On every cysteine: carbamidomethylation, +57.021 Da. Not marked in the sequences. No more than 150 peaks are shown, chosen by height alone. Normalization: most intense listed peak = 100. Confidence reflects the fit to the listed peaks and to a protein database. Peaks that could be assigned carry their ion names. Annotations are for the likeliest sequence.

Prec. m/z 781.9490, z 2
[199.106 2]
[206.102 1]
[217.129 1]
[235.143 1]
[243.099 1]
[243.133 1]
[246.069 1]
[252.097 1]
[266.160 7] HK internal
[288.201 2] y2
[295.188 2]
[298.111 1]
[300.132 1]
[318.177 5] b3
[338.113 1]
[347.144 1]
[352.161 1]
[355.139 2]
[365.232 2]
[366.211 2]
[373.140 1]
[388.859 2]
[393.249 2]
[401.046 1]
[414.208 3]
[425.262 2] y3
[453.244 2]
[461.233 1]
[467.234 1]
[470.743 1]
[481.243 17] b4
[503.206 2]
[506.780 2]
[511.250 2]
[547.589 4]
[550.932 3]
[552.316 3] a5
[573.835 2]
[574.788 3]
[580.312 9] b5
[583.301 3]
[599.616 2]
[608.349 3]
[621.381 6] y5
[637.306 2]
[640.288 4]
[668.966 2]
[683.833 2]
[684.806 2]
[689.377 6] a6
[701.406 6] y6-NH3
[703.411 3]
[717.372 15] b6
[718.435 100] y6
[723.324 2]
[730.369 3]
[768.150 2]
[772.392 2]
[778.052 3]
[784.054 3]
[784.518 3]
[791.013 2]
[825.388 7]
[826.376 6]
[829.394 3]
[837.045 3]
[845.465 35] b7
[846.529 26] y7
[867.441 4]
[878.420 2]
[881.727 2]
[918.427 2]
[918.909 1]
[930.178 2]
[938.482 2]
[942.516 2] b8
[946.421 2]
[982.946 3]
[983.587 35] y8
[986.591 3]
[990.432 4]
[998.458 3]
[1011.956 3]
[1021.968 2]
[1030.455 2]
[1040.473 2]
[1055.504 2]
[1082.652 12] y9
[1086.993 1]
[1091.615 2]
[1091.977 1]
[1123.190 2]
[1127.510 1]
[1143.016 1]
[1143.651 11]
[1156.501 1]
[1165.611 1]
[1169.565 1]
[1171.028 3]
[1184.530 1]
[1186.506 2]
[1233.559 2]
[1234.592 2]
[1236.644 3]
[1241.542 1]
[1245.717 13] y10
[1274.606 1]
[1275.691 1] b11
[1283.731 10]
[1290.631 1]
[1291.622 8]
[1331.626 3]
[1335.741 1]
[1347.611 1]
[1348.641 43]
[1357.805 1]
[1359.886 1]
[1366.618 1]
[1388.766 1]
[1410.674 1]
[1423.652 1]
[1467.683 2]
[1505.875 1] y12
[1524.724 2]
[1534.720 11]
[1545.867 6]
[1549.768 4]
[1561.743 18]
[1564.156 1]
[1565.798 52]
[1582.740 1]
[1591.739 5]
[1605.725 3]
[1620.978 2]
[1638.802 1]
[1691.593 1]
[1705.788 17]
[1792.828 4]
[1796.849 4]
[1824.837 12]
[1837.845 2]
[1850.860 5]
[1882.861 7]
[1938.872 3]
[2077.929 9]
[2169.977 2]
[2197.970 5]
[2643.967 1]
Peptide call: GFIYVHKPPVHIR
Match probability: 99%
Alternatives: nothing close
Modifications: none | Chemical formula: C76H115N21O15 | Calculated monoisotopic mass: 1561.8882 Da | Precursor mass error: -3.0 ppm | Matched intensity: 41% | Cleavages seen: 9 of 12 | Source protein: FACT complex subunit SSRP1 (Ssrp1, Q08943) | Location: 358-370 | Taxon: Mus musculus | Measured neutral mass: 1561.883 Da

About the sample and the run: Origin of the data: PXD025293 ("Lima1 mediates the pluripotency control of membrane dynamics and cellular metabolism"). The sample was taken from Mus musculus. The study examines the role of Lima1 in mouse embryos and pluripotent stem cells, including its control by the naive pluripotency circuit and its function in membrane blebbing and mitochondrial energetics. This proteomics dataset identifies potential Lima1 interactors by proximity-dependent biotinylation followed by enrichment of biotinylated peptides. Sample details: treatment: proximity-dependent biotinylation of Lima1 interactors; extract: anti-biotin antibody enrichment of biotinylated peptides. The digest was prepared with trypsin. Measured on timsTOF Pro. The peak lists were processed by MaxQuant, which moves fragments of known charge to their 1+ m/z.